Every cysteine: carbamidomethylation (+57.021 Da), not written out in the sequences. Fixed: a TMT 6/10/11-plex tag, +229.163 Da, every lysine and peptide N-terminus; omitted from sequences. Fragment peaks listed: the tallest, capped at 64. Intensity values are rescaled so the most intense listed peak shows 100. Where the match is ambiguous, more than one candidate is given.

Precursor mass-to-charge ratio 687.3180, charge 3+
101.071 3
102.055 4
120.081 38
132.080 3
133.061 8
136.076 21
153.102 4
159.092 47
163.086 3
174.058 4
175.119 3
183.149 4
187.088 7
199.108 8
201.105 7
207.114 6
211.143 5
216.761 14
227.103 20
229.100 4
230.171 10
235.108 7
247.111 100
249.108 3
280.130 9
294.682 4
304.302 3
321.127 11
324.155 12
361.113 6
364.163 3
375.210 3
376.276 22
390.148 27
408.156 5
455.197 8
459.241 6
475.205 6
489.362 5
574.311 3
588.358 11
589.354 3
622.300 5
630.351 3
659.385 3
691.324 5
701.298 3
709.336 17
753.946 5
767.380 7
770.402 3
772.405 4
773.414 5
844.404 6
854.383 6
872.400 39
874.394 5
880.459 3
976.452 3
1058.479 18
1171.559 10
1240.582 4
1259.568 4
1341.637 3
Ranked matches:
- NDYSYWLSTPEPMPM | 99%
Mods: only the fixed ones
Calculated mass: 2058.9270 Da
Residues the ladder does not order: N1-D2, S8-T9, P10-E11, P12-M13, P14-M15
Fragment matches:
m/z 102.055: imm(E)
m/z 136.076: imm(Y)
m/z 159.092: imm(W)
m/z 199.108: int. TP
m/z 227.103: int. PE
m/z 229.100: y2-H2O+
m/z 230.171: tag ion
m/z 247.111: y2+
m/z 324.155: int. PEP
m/z 455.197: int. PEPM
m/z 459.241: b2+
m/z 475.205: y4+
m/z 622.300: b3+
m/z 691.324: b4-H2O+
m/z 701.298: y6+
m/z 709.336: b4+
m/z 844.404: a5+
m/z 854.383: b5-H2O+
m/z 872.400: b5+
m/z 1058.479: b6+
m/z 1171.559: b7+
m/z 1240.582: b8-H2O+
m/z 1341.637: b9-H2O+

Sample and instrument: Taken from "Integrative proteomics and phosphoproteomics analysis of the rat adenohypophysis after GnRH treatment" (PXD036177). Origin (species): Rattus norvegicus. Sample conditions: material: adenohypophysis; multiplexed conditions: negative control and GnRH (gonadorelin) treated. Enzyme: trypsin. Acquired on Q Exactive HF with HCD.